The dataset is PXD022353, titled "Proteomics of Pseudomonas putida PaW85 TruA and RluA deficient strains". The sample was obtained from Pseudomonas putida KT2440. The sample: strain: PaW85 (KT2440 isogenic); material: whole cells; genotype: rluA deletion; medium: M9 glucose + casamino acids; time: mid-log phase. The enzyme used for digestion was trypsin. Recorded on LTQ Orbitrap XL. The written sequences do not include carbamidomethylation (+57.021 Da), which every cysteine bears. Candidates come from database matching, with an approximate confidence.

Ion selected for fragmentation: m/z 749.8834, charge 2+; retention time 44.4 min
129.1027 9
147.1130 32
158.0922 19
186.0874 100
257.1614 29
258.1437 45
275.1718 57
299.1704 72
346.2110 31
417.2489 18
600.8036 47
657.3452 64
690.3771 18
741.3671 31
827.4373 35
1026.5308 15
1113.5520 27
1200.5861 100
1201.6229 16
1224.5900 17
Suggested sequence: NALSSAQHSSVAAQK
Conf.: very strong
Calculated mass: 1497.7536 Da
Matched intensity: 98%
Bond coverage: 10 of 14
Organism: Pseudomonas putida
Residues the ladder does not order: N1-A2, A6-Q7, S9-V11
Peak identities: 147.1130 = y_1, 275.1718 = y_2, 346.2110 = y_3, 417.2489 = y_4, 690.3771 = y_7, 827.4373 = y_8, 1026.5308 = y_10, 1113.5520 = y_11, 1200.5861 = y_12, 600.8036 = y_12++, 657.3452 = y_13++, 186.0874 = b_2, 299.1704 = b_3, 1224.5900 = b_13, 129.1027 = y_1-H2O, 257.1614 = y_2-H2O, 258.1437 = y_2-NH3, 158.0922 = a_2, 741.3671 = p-NH3++